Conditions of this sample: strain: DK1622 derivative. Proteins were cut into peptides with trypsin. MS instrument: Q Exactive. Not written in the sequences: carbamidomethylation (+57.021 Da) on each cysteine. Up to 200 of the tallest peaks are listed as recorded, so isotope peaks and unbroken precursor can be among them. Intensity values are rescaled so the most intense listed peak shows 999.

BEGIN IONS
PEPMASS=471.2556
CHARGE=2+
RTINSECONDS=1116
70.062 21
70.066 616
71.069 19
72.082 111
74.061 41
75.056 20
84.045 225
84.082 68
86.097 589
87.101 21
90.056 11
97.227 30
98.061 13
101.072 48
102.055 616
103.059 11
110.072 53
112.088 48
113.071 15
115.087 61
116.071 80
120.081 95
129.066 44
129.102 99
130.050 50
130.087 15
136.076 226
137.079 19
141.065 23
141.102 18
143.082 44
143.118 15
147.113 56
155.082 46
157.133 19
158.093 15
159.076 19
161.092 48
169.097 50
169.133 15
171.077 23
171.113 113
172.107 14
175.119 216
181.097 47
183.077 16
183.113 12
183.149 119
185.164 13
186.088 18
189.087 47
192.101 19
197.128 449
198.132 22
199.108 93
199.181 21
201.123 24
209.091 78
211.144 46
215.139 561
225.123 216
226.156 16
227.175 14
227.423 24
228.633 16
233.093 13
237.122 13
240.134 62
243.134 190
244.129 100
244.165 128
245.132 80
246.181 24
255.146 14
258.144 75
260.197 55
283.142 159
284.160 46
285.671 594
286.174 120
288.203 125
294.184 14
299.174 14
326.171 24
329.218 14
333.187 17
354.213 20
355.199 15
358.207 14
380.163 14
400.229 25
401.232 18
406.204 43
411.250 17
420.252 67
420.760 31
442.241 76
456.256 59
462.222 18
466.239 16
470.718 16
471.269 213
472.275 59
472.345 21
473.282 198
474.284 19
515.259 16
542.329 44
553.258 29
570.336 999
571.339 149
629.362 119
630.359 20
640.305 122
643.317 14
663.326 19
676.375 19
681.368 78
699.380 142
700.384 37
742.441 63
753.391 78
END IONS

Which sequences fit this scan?
ELEPGQLR (very strong, 98%)

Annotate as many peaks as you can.
70.066 → Imm-P
71.069 → Imm-P iso1
84.045 → Imm-E-H2O
86.097 → Imm-L/I
87.101 → Imm-L/I iso1
101.072 → Imm-Q
102.055 → a1
103.059 → a1 iso1
112.088 → Imm-R-NH3
155.082 → PG internal
158.093 → y1-NH3
175.119 → y1
186.088 → GQ internal
215.139 → a2
225.123 → b2-H2O
228.633 → y4-NH3(2+)
243.134 → b2
283.142 → PGQ internal
285.671 → y5(2+)
286.174 → y5(2+) iso1
288.203 → y2
299.174 → GQL internal
456.256 → y4-NH3
473.282 → y4
474.284 → y4 iso1
570.336 → y5
571.339 → y5 iso1
681.368 → y6-H2O
699.380 → y6
700.384 → y6 iso1

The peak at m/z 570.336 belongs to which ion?
That's y5 at m/z 570.336, in other words the last 5 residues (PGQLR), charge 1+.

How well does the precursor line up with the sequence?
The calculated m/z is 471.2562, so the error is -1.2 ppm.

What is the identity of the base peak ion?
m/z 570.336 is due to y5, that is, the last 5 residues (PGQLR), charge 1+.

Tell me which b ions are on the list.
b2.